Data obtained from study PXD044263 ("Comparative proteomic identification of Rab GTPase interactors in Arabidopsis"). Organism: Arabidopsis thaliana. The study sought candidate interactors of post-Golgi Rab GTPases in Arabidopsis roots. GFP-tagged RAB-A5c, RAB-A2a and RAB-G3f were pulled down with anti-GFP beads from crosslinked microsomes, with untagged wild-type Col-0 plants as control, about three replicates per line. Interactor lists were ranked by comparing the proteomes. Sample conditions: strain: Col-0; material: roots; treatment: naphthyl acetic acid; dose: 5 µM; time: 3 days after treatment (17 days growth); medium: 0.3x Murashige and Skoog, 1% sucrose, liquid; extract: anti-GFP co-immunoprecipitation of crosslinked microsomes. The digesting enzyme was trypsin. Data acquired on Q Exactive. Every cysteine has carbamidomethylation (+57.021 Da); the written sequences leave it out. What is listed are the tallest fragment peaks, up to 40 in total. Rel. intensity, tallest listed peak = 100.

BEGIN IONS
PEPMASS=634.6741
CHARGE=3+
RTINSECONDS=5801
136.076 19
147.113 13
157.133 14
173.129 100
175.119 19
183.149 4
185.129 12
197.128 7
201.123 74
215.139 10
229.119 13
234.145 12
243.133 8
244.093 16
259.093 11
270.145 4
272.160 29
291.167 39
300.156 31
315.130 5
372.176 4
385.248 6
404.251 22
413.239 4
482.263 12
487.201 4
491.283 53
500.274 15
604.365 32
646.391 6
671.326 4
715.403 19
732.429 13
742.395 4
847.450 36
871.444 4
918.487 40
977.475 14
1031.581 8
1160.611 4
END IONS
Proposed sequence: SLALDIEELADQLSLGSK
Estimated confidence: 0.99
Monoisotopic mass: 1900.9993 Da
Error: +0.6 ppm
Share of listed intensity explained: 90%
Cleavages seen: 15 of 17
Precursor neutral mass: 1901.000 Da
Peaks accounted for: 147.113 is y1 | 157.133 is internal LA-CO | 173.129 is a2 | 185.129 is internal LA | 201.123 is b2 | 215.139 is internal IE-CO | 229.119 is internal LD | 234.145 is y2 | 243.133 is internal IE | 244.093 is internal DQ | 259.093 is internal EE | 272.160 is b3 | 291.167 is y3 | 300.156 is internal ALD | 315.130 is internal ADQ | 372.176 is internal IEE | 385.248 is b4 | 404.251 is y4 | 413.239 is internal LALD | 482.263 is b5-H2O | 487.201 is internal DIEE | 491.283 is y5 | 500.274 is b5 | 604.365 is y6 | 715.403 is y7-NH3 | 732.429 is y7 | 742.395 is b7 | 847.450 is y8 | 871.444 is b8 | 918.487 is y9 | 1031.581 is y10 | 1160.611 is y11